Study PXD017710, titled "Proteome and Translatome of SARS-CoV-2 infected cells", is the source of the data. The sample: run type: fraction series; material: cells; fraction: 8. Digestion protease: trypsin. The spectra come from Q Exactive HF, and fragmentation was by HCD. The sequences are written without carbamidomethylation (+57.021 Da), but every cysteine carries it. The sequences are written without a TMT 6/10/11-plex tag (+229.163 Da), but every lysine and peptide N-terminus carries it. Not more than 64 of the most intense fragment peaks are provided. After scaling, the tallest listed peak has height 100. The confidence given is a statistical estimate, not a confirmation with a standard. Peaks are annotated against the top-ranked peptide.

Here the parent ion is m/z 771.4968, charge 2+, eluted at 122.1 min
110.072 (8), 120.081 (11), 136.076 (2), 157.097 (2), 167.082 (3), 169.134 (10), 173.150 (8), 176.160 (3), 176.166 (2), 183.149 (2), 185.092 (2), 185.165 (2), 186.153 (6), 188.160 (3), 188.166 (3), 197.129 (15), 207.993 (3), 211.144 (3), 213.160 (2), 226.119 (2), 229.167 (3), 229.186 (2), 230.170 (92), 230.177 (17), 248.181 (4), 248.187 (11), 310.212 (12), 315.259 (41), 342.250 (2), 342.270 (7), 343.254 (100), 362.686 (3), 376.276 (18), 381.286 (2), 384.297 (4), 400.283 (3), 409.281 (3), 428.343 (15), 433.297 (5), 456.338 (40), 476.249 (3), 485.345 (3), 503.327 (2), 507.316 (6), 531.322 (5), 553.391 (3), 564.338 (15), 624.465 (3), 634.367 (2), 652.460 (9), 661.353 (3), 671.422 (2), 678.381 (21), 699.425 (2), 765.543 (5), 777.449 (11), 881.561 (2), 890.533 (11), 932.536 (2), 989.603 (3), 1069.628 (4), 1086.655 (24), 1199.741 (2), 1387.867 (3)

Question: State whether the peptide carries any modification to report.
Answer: Negative.

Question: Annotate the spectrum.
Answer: 169.134 = int. PV-28, 183.149 = int. IP-28, 185.165 = int. VL-28, 197.129 = int. PV, 211.144 = int. IP, 213.160 = int. VL, 230.170 = cleaved tag, 310.212 = int. IPV, 315.259 = a1, 343.254 = b1, 376.276 = y1, 409.281 = int. PVLV, 428.343 = a2, 456.338 = b2, 507.316 = y2, 553.391 = b3, 564.338 = y3, 624.465 = a4, 652.460 = b4, 661.353 = y4-17, 678.381 = y4, 765.543 = b5, 777.449 = y5, 890.533 = y6, 989.603 = y7, 1069.628 = y8-17, 1086.655 = y8, 1199.741 = y9

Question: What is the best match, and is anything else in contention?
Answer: LIPVLVNGMK
Posterior probability: 0.99

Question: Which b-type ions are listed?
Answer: b1, b2, b3, b4 and b5.